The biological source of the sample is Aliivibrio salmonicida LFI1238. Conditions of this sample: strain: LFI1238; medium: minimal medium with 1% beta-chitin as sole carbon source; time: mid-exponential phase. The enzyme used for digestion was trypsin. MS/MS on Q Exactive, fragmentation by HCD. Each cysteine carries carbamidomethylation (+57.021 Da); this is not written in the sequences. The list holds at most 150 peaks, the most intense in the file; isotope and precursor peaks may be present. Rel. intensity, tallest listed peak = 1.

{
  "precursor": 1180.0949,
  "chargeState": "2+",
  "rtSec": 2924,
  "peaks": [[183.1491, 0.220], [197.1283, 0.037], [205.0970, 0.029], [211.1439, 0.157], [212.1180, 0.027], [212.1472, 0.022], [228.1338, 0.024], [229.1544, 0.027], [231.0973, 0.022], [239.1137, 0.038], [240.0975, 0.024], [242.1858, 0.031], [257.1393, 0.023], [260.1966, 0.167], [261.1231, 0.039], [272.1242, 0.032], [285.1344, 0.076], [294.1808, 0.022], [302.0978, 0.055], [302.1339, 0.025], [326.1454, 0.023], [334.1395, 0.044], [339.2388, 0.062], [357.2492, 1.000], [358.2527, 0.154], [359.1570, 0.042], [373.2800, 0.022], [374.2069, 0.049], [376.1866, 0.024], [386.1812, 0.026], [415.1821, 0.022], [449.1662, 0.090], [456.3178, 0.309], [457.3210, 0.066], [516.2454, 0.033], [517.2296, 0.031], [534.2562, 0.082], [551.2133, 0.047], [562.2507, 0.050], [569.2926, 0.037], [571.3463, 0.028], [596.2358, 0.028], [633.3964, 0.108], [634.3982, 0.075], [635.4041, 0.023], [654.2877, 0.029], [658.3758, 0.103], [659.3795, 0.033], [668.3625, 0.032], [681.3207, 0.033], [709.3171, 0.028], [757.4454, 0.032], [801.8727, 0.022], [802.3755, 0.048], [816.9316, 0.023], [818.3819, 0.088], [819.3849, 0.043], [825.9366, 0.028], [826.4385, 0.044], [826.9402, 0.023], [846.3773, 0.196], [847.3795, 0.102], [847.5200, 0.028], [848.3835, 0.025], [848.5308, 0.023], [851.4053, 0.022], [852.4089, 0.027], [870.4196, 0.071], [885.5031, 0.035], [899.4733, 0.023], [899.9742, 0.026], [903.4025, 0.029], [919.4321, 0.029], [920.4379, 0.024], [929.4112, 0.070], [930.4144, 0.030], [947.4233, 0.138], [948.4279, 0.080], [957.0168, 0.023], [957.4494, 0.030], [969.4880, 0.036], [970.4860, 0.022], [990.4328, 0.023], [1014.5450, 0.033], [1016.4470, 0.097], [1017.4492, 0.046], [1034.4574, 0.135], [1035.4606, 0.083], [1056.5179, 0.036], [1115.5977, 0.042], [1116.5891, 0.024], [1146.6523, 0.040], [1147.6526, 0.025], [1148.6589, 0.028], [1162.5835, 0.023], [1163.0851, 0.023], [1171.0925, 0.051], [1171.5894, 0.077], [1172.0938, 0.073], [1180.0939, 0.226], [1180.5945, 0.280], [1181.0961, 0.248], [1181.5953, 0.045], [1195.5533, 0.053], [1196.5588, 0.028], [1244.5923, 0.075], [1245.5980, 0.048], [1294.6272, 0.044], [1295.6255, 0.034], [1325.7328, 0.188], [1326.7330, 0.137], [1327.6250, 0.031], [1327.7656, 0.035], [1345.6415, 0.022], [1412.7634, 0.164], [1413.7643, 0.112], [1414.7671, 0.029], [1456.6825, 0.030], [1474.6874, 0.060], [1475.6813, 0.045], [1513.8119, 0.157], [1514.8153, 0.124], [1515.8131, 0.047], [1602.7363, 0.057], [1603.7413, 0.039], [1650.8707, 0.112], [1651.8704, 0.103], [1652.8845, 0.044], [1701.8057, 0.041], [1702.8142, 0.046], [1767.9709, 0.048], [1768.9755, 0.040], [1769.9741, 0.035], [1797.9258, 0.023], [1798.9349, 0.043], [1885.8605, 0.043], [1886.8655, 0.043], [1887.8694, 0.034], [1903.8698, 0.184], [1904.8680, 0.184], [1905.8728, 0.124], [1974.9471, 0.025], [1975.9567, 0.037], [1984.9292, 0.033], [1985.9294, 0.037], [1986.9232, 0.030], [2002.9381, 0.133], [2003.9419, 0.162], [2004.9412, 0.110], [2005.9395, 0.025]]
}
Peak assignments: y2+ (260.1966), y3+ (357.2492), y4+ (456.3178), y5+ (571.3463), y6+ (658.3758), y7+ (757.4454), y8+ (885.5031), y9+ (1014.5450), y10+ (1115.5977), y12+ (1325.7328), y13+ (1412.7634), y14+ (1513.8119), y15+ (1650.8707), y15++ (825.9366), y16+ (1797.9258), y16++ (899.4733), b2+ (205.0970), b3+ (334.1395), b4+ (449.1662), b5+ (562.2507), b6+ (709.3171), b7+ (846.3773), b8+ (947.4233), b9+ (1034.4574), b11+ (1244.5923), b12+ (1345.6415), b13+ (1474.6874), b14+ (1602.7363), b14++ (801.8727), b15+ (1701.8057), b15++ (851.4053), b17+ (1903.8698), b18+ (2002.9381), y2-H2O+ (242.1858), y3-H2O+ (339.2388), y15-H2O++ (816.9316), b8-H2O+ (929.4112), b9-H2O+ (1016.4470), b12-H2O+ (1327.6250), b13-H2O+ (1456.6825), b17-H2O+ (1885.8605), b18-H2O+ (1984.9292), a5+ (534.2562), a6+ (681.3207), a7+ (818.3819), a8+ (919.4321), a18+ (1974.9471), p-H2O++ (1171.0925), p++ (1180.0939), int PL-CO (183.1491), int VP (197.1283), int PL (211.1439), int QV (228.1338), int TE (231.0973), int HT (239.1137), int FH-CO (257.1393), int FH (285.1344), int GED (302.0978), int VSD (302.1339), int HTS (326.1454), int TEQ (359.1570), int DLF (376.1866), int FHT (386.1812), int GEDL (415.1821), int PLTEQ (569.2926), int PLTEQV (668.3625), int PL iso1 (212.1472), y3+ iso1 (358.2527), y4+ iso1 (457.3210), y6+ iso1 (659.3795), a7+ iso1 (819.3849), y15++ iso1 (826.4385), y15++ iso2 (826.9402), b7+ iso1 (847.3795), b7+ iso2 (848.3835), y16++ iso1 (899.9742), a8+ iso1 (920.4379), b8-H2O+ iso1 (930.4144), b8+ iso1 (948.4279), b9-H2O+ iso1 (1017.4492), b9+ iso1 (1035.4606), p-H2O++ iso1 (1171.5894), p-H2O++ iso2 (1172.0938), p++ iso1 (1180.5945), p++ iso2 (1181.0961), p++ iso3 (1181.5953), b11+ iso1 (1245.5980), y12+ iso1 (1326.7330), y13+ iso1 (1413.7643), y13+ iso2 (1414.7671), b13+ iso1 (1475.6813), y14+ iso1 (1514.8153), y14+ iso2 (1515.8131), b14+ iso1 (1603.7413), y15+ iso1 (1651.8704), y15+ iso2 (1652.8845), b15+ iso1 (1702.8142), y16+ iso1 (1798.9349), b17-H2O+ iso1 (1886.8655), b17-H2O+ iso2 (1887.8694), b17+ iso1 (1904.8680), b17+ iso2 (1905.8728), a18+ iso1 (1975.9567), b18-H2O+ iso1 (1985.9294), b18-H2O+ iso2 (1986.9232), b18+ iso1 (2003.9419), b18+ iso2 (2004.9412), b18+ iso3 (2005.9395)
Rank 1: FGEDLFHTSPLTEQVSDVPLK - confident
Modifications: none; Theoretical neutral mass: 2358.1743 Da; Mass error: +0.4 ppm; Intensity explained: 85%; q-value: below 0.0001; Protein match: Serine--tRNA ligase (serS, B6ENN5); Residues: 215-235; Neutral mass: 2358.175 Da; Order not fixed by the main ion series: F1-G2, P10-L11, L20-K21